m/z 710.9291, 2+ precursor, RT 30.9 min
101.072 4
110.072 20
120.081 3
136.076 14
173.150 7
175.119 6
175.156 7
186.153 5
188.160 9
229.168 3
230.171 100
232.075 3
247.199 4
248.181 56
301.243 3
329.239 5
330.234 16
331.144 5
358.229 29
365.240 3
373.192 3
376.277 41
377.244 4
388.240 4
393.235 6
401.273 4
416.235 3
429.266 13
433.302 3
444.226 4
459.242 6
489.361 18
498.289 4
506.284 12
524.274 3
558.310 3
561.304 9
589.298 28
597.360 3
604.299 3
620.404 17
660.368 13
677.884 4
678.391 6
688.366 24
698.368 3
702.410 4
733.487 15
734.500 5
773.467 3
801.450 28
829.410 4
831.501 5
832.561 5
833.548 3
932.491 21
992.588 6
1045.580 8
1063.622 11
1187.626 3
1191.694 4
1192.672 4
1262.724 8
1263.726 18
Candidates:
1) [TMT6plex]-QAC[Carbamidomethyl]VLMIK[TMT6plex] (prob. 0.99)
Chemical formula: C57[13C]8H115N13[15N]2O15S2; Calculated mass: 1419.8348 Da; Mass error: +6.3 ppm; Share of listed intensity explained: 61%; Bonds covered: 7 of 7; Observed mass: 1419.844 Da; Order not shown by the fragments: none
Matched peaks:
Imm-Q 101.07
whole tag 230.17
int. AC[Carbamidomethyl] 232.08
a1+ 330.23
int. AC[Carbamidomethyl]V 331.14
b1+ 358.23
int. C[Carbamidomethyl]VL 373.19
y1+ 376.28
a2+ 401.27
b2+ 429.27
int. AC[Carbamidomethyl]VL 444.23
y2+ 489.36
a3+ 561.30
b3+ 589.30
y3+ 620.40
a4+ 660.37
b4+ 688.37
precursor-NH3++ 702.41
y4+ 733.49
b5+ 801.45
y5+ 832.56
b6+ 932.49
y6+ 992.59
b7+ 1045.58
y7+ 1063.62

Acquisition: This sample is of Homo sapiens origin. Experimental condition: run type: fraction series; material: synovial tissue; mixed groups: rheumatoid arthritis pools and osteoarthritis pools; extract: high pH reversed-phase peptide fraction. Protease used: trypsin. MS2 spectra: HCD, acquired on Q Exactive.